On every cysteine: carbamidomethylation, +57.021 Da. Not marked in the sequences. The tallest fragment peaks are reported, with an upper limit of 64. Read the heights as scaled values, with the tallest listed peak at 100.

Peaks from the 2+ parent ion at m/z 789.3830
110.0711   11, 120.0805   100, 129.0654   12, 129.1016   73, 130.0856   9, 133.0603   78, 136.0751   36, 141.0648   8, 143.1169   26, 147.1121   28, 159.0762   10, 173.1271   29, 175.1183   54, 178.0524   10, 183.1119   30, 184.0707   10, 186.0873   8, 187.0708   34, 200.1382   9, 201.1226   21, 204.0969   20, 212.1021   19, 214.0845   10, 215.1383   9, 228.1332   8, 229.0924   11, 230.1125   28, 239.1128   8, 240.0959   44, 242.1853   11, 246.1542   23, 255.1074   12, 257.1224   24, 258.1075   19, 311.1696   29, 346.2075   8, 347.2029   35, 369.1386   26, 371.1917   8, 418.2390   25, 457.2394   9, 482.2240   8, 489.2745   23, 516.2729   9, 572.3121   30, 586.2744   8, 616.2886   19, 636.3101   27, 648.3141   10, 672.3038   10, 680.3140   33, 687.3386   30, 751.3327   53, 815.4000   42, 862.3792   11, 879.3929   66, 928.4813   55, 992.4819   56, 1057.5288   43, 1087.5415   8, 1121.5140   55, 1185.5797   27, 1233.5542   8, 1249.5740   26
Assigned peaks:
m/z 175.1183: y1
m/z 246.1542: y2
m/z 347.2029: y3
m/z 418.2390: y4
m/z 489.2745: y5
m/z 636.3101: y6
m/z 751.3327: y7
m/z 879.3929: y8
m/z 992.4819: y9
m/z 1121.5140: y10
m/z 1249.5740: y11
m/z 201.1226: b2
m/z 457.2394: b4
m/z 586.2744: b5
m/z 572.3121: y6-CH4SO
m/z 687.3386: y7-CH4SO
m/z 815.4000: y8-CH4SO
m/z 862.3792: y8-NH3
m/z 928.4813: y9-CH4SO
m/z 1185.5797: y11-CH4SO
m/z 616.2886: y11-H2O(2+)
m/z 680.3140: y12-H2O(2+)
m/z 183.1119: b2-H2O
m/z 311.1696: b3-H2O
m/z 173.1271: a2
m/z 371.1917: internal QEL
Suggested sequence: VTQQELQDM[+15.9949]AATAR
Confidence: 0.99
Modified residues: oxidation on M9
Intensity explained: 50%
Bonds covered: 12 of 13
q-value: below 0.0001

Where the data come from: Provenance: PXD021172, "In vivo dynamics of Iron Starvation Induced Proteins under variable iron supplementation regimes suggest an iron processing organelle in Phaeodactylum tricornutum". The material is from Phaeodactylum tricornutum. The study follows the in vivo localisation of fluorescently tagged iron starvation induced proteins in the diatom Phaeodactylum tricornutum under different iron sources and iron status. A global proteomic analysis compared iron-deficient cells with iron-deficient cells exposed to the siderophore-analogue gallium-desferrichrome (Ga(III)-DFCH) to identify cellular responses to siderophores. Sample conditions: material: cells. Digestion was done with trypsin. MS used: Q Exactive Plus.